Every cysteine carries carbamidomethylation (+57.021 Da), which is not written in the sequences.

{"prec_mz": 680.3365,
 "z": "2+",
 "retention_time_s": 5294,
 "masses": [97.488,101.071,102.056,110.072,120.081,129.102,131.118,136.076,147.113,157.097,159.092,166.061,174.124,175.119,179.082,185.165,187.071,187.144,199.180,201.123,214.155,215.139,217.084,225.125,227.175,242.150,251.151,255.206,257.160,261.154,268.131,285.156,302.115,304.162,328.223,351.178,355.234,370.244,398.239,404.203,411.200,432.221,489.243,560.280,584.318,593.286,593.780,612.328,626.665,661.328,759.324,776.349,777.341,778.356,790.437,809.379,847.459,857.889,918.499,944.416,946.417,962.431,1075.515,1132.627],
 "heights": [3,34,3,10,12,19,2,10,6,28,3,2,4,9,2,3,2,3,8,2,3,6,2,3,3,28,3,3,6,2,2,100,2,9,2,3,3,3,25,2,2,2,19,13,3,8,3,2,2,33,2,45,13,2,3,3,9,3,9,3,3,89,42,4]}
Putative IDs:
- [+43.0058]-LQLWDTAGQER (prob. 35%)
- [+43.0058]-LQIWDTAGQER (prob. 35%)
- [+43.0058]-IQLWDTAGQER (prob. 15%)
- [+43.0058]-IQIWDTAGQER (prob. 15%)
The I/L forms fit the peaks equally well.
Observed mass: 1358.658 Da
Labelled peaks (best match): y1 +R = 175.119; y2 +E = 304.162; y3 +Q = 432.221; y4 +G = 489.243; y5 +A = 560.280; y6 +T = 661.328; y7 +D = 776.349; y8 +W = 962.431; y9 +L = 1075.515; b1 +[+43.0058]-L = 157.097; b2 +Q = 285.156; b3 +L = 398.239; b4 +W = 584.318; y7-NH3 = 759.324; y8-H2O = 944.416; y10-H2O^2+ = 593.286; y10-NH3^2+ = 593.780; b2-NH3 = 268.131; a1 = 129.102; a2 = 257.160; a3 = 370.244; int(QL-CO) = 214.155; int(DT) = 217.084; int(QL) = 242.150; int(WD) = 302.115; imm Q = 101.071; imm E = 102.056; imm W = 159.092

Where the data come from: Organism(s): Homo sapiens. Fragmentation | HCD.